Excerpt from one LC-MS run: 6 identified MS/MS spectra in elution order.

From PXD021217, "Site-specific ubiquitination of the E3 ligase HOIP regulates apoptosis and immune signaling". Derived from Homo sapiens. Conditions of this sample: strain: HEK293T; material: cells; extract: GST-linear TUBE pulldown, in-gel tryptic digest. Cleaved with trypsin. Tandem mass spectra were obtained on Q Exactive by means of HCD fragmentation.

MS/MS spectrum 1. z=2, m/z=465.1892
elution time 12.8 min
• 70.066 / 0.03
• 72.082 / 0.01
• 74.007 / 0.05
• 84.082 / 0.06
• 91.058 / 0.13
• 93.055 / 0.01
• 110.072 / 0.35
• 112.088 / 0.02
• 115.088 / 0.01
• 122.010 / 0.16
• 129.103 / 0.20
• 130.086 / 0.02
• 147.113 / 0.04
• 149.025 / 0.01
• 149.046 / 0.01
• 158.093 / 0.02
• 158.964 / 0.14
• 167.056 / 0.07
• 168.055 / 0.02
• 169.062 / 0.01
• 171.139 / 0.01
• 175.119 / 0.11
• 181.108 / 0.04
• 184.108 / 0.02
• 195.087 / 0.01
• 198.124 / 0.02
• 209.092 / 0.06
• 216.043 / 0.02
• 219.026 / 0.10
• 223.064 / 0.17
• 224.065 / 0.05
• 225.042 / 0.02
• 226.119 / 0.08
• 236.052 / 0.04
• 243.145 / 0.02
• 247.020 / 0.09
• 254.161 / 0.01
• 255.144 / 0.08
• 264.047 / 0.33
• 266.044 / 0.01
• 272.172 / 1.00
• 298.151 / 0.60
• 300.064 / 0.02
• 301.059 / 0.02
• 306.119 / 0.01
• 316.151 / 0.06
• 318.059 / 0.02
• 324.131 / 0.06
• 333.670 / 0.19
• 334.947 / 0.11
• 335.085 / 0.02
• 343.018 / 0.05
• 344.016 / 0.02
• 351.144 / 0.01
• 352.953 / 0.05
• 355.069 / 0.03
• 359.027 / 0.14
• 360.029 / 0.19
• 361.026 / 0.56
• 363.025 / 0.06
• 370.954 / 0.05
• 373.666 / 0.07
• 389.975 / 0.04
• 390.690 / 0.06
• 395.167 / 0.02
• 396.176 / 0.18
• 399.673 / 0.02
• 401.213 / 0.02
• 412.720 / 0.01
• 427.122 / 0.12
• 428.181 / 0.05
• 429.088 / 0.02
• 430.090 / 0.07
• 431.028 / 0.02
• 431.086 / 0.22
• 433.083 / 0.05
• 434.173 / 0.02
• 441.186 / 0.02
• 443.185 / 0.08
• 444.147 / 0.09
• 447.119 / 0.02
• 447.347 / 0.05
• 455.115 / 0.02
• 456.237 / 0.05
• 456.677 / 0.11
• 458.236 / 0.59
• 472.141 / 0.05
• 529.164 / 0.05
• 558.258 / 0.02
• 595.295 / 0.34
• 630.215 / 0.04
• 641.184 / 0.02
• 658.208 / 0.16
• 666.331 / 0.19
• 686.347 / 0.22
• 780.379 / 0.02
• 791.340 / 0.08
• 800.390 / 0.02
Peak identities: 70.066: immonium P; 110.072: immonium H; 112.088: immonium R-NH3; 122.010: a1; 158.093: y1-NH3; 175.119: y1; 195.087: int. HG; 236.052: a2; 247.020: b2-NH3; 254.161: y2-H2O; 255.144: y2-NH3; 264.047: b2; 272.172: y2; 298.151: y5(2+); 306.119: int. HGE-H2O; 318.059: b3-NH3; 324.131: int. HGE; 333.670: y6(2+); 335.085: b3; 390.690: y7(2+); 395.167: int. AHGE; 401.213: y3; 444.147: a4; 455.115: b4-NH3; 456.677: p-NH3(2+); 458.236: y4; 472.141: b4; 529.164: b5; 595.295: y5; 630.215: a6; 641.184: b6-NH3; 658.208: b6; 666.331: y6; 780.379: y7
First choice: C[+45.9877]NAHGEPR (90%)
From protein: E3 ubiquitin-protein ligase RNF31 (RNF31, Q96EP0)
Observed mass: 928.364 Da

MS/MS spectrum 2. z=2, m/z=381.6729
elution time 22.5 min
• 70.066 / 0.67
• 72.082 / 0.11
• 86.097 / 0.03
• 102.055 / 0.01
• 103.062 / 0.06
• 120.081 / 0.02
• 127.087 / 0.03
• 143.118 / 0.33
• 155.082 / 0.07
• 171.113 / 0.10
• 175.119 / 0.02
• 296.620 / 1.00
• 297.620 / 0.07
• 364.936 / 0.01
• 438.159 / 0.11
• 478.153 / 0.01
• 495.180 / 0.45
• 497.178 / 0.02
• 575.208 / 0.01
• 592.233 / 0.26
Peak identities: 70.066: immonium P; 72.082: immonium V; 127.087: int. PG-CO; 143.118: a2; 155.082: int. PG; 171.113: b2; 175.119: y1; 296.620: y6(2+); 438.159: y4; 478.153: y5-NH3; 495.180: y5; 575.208: y6-NH3; 592.233: y6
First choice: AVPGGGC[+45.9877]R (90%)
From protein: E3 ubiquitin-protein ligase RNF31 (RNF31, Q96EP0)
Observed mass: 761.331 Da

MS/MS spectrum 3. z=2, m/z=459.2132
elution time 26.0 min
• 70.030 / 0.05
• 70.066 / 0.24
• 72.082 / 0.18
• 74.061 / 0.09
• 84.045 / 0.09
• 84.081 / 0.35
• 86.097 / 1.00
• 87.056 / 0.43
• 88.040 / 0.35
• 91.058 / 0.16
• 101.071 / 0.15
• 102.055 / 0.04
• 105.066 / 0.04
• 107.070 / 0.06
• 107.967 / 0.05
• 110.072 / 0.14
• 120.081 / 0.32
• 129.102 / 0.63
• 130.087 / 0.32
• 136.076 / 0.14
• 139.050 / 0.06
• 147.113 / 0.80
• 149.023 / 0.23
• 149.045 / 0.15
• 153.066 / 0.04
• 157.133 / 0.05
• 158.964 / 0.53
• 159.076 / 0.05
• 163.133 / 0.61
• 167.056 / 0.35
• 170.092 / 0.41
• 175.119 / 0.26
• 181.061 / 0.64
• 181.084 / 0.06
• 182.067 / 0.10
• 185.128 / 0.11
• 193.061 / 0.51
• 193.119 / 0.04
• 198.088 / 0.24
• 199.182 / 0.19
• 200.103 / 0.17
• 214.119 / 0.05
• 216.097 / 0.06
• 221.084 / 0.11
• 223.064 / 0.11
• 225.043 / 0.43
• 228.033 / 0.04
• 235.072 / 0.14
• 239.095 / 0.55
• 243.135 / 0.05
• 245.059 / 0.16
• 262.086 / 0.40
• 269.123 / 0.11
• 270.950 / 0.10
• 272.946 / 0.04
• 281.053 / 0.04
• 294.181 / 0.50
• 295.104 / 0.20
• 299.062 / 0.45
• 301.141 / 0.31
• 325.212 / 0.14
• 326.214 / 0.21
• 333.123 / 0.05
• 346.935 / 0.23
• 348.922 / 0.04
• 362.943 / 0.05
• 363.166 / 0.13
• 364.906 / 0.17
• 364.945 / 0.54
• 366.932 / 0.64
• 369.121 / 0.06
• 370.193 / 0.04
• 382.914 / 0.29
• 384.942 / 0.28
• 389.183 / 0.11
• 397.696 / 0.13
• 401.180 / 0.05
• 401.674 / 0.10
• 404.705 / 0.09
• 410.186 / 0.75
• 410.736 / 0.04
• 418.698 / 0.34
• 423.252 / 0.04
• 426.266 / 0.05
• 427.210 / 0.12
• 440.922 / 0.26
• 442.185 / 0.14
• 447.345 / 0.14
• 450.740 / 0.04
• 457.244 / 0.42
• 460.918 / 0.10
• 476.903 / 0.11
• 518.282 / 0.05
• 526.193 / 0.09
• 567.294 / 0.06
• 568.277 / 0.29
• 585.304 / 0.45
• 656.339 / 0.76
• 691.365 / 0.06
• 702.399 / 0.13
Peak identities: 84.045: immonium Q-NH3; 84.081: immonium K-NH3; 87.056: a1; 101.071: immonium Q; 120.081: immonium F; 129.102: y1-H2O; 130.087: y1-NH3; 136.076: immonium Y; 147.113: y1; 198.088: b2-CH4SO; 245.059: b2-NH3; 262.086: b2; 269.123: b3-CH4SO; 294.181: y2; 333.123: b3; 363.166: int. AQY; 427.210: p-CH4SO(2+); 457.244: y3; 567.294: y4-H2O; 568.277: y4-NH3; 585.304: y4; 656.339: y5
First choice: NM[Oxidation]AQYFK (99%)
Modified residues: oxidation on M2
Explained intensity: 31%
From protein: 1-phosphatidylinositol 4,5-bisphosphate phosphodiesterase gamma-1 (PLCG1, P19174)
Observed mass: 916.412 Da

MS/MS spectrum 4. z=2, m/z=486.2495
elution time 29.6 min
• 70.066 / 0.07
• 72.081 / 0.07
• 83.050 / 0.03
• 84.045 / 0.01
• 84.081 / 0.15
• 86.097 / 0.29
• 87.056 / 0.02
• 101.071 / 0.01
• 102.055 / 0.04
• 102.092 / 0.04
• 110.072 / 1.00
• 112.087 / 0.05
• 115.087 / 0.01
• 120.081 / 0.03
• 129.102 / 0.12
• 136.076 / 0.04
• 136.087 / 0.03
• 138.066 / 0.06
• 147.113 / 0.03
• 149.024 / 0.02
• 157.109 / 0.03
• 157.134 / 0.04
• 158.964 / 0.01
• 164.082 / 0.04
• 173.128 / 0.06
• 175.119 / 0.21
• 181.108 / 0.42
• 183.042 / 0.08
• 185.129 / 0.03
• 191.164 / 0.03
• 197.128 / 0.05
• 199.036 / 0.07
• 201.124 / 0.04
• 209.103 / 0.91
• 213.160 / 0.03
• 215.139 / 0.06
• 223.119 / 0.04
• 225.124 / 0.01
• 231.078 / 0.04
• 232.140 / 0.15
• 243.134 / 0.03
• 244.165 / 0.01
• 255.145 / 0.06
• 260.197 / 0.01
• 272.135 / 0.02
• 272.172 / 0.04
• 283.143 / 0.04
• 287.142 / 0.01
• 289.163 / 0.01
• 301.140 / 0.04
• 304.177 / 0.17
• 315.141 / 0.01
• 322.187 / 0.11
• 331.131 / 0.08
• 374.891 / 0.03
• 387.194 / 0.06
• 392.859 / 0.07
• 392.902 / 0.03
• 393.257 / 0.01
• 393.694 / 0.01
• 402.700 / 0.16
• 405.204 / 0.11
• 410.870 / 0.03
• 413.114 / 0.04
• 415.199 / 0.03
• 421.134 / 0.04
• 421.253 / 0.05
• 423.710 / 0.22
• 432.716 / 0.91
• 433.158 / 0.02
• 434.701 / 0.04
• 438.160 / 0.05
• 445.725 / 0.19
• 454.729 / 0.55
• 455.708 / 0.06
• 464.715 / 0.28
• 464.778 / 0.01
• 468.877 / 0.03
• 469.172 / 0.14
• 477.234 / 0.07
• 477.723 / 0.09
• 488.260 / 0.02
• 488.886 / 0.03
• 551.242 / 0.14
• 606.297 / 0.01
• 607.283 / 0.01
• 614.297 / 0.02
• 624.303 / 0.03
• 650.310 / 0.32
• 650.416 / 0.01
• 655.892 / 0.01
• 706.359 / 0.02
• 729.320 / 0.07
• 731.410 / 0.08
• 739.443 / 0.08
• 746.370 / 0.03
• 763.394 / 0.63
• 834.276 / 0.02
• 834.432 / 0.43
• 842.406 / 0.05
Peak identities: 72.081: immonium V; 86.097: immonium L/I; 87.056: immonium N; 110.072: immonium H; 112.087: immonium R-NH3; 157.109: y1-H2O; 157.134: int. AI-CO; 175.119: y1; 181.108: a2; 185.129: int. AI; 209.103: b2; 213.160: int. IV; 272.135: y2-NH3; 289.163: y2; 304.177: b3-H2O; 322.187: b3; 393.257: a4; 421.134: y3-NH3; 421.253: b4; 438.160: y3; 551.242: y4; 650.310: y5; 746.370: y6-NH3; 763.394: y6; 834.432: y7
First choice: HAIVIC[+45.9877]NR (90%)
From protein: Coatomer subunit alpha (COPA, P53621)
Observed mass: 970.484 Da

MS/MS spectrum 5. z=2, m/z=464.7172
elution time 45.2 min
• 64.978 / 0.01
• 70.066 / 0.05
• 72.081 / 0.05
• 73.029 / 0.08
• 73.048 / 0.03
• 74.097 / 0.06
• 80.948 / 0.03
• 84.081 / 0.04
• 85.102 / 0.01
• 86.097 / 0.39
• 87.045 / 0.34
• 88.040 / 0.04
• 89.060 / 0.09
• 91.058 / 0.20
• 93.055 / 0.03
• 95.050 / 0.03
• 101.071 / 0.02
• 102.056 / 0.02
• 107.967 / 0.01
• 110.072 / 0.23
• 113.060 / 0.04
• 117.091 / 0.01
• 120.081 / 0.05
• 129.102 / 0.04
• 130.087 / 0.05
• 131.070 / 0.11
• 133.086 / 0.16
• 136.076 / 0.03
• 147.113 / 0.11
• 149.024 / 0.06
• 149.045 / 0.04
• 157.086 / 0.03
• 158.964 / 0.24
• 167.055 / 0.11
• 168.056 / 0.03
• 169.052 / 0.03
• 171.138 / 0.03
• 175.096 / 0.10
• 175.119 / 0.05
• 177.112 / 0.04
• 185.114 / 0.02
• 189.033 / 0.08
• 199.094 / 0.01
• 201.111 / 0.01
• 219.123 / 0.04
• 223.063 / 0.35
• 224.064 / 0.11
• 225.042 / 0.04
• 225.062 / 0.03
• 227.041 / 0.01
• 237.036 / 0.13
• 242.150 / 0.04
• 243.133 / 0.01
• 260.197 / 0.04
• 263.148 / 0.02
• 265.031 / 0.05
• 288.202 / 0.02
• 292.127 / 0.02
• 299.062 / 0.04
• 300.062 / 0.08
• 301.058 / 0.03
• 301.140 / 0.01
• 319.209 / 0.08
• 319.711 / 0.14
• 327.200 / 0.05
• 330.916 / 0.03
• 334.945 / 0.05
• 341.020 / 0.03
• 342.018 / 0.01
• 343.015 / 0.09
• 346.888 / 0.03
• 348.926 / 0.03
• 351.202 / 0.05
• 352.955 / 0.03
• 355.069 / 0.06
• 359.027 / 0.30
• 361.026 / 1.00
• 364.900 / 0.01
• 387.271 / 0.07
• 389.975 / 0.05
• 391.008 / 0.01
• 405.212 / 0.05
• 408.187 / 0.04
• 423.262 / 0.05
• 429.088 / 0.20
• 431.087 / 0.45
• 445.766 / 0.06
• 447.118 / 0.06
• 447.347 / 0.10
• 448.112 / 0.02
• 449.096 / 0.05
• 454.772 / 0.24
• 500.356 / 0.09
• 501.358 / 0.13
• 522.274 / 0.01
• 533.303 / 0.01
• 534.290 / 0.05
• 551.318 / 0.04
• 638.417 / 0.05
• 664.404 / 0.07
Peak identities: 84.081: immonium K-NH3; 86.097: immonium L/I; 88.040: a1; 101.071: immonium Q; 129.102: y1-H2O; 130.087: y1-NH3; 136.076: immonium Y; 147.113: y1; 237.036: a2; 260.197: y2; 265.031: b2; 423.262: y3; 534.290: y4-NH3; 551.318: y4; 664.404: y5
First choice: DC[+45.9877]IQYIK (90%)
From protein: Structural maintenance of chromosomes protein 1A (SMC1A, Q14683)
Observed mass: 927.420 Da

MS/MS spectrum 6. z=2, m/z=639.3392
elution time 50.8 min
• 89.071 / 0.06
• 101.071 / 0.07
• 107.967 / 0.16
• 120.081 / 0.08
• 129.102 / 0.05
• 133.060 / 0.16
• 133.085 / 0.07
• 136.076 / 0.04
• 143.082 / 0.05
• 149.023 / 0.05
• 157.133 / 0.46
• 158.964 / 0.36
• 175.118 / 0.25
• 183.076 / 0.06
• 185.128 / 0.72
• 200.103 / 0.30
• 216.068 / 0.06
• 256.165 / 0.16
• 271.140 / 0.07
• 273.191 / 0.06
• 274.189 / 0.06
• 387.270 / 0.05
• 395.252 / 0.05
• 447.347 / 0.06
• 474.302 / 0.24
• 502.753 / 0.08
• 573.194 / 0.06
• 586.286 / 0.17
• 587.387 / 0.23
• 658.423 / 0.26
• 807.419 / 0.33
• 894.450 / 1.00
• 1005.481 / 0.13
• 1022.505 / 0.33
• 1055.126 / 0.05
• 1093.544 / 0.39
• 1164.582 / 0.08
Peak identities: 101.071: immonium Q; 143.082: int. AA; 157.133: a2; 175.118: y1; 185.128: b2; 200.103: int. AQ; 256.165: b3; 271.140: int. AAQ; 274.189: y2; 387.270: y3; 474.302: y4; 502.753: y9-H2O(2+); 587.387: y5; 658.423: y6; 807.419: y7; 894.450: y8; 1005.481: y9-NH3; 1022.505: y9; 1093.544: y10; 1164.582: y11
First choice: LAAQSC[+45.9877]ALSLVR (90%)
From protein: ATP-dependent RNA helicase A (DHX9, Q08211)
Observed mass: 1276.664 Da